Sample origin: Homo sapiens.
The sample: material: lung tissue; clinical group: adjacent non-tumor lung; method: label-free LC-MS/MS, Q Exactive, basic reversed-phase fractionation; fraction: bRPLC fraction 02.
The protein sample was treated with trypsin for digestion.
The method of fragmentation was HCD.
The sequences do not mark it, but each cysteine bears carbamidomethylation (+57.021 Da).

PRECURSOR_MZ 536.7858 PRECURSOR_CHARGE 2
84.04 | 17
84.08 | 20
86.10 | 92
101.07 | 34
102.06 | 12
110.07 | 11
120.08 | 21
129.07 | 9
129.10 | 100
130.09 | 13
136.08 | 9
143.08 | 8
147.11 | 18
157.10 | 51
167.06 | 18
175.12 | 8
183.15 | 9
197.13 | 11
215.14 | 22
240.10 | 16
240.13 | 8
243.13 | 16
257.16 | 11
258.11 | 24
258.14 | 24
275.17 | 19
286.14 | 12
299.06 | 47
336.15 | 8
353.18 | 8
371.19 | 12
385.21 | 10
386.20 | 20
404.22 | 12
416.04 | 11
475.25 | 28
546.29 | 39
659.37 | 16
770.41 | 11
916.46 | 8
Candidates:
#1 [+43.0058]-LEQIAAEQK, firm
Modified residues: carbamylation on the N-terminus
Calculated monoisotopic mass: 1071.5560 Da
Taxon: Homo sapiens
Observed mass: 1071.557 Da
Residues whose order the peaks leave open: none
Labelled peaks:
E-H2O immonium: 84.04
K-NH3 immonium: 84.08
L/I immonium: 86.10
Q immonium: 101.07
E immonium: 102.06
a1: 129.10
y1-NH3: 130.09
internal-AA: 143.08
y1: 147.11
b1: 157.10
internal-EQ-H2O: 240.10
y2-H2O: 257.16
internal-EQ: 258.11
a2: 258.14
y2: 275.17
b2: 286.14
internal-EQI-H2O: 353.18
internal-EQI: 371.19
y7-H2O++: 385.21
a3: 386.20
y3: 404.22
y4: 475.25
y5: 546.29
y6: 659.37
y7-NH3: 770.41